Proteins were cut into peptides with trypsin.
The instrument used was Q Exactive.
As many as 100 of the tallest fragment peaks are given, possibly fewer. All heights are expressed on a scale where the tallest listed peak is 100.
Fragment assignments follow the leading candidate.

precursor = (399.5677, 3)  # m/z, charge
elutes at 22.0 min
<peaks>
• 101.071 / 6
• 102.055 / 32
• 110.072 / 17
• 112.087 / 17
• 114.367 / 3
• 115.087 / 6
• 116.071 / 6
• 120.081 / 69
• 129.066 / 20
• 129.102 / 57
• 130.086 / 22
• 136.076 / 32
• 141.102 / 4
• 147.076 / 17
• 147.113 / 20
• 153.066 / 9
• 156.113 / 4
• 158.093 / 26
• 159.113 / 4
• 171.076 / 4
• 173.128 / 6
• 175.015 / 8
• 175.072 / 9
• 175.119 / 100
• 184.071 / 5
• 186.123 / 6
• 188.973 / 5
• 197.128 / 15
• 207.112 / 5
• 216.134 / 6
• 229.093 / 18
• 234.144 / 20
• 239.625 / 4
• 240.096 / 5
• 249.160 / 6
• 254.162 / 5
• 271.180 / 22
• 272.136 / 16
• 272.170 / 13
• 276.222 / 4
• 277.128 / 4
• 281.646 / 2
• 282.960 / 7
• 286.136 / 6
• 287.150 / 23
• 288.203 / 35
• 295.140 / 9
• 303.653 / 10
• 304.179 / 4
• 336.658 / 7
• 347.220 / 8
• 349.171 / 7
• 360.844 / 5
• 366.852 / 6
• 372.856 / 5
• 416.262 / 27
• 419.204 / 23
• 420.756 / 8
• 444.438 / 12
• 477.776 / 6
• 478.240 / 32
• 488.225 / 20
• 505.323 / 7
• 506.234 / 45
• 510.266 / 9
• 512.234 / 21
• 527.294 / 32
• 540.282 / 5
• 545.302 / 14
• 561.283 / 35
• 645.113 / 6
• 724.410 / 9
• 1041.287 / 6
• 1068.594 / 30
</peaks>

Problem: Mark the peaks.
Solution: [(175.119, "y1+"), (272.170, "y2+"), (271.180, "y4++"), (420.756, "y7++"), (477.776, "y8++"), (1068.594, "y9+"), (527.294, "b5+"), (158.093, "y1-NH3+"), (254.162, "y2-H2O+"), (724.410, "y6-NH3+"), (510.266, "b5-NH3+"), (102.055, "imm(E)"), (112.087, "imm(R-NH3)")]

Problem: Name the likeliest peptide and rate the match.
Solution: KNNVAELRPR (confidence 99%)
Likely co-fragmented peptide: FRDSM[Oxidation]EQIR (3+, m/z 399.86): y2+ 288.203, b2+ 304.179, y3+ 416.262, b3+ 419.204, b4+ 506.234, y4+ 545.302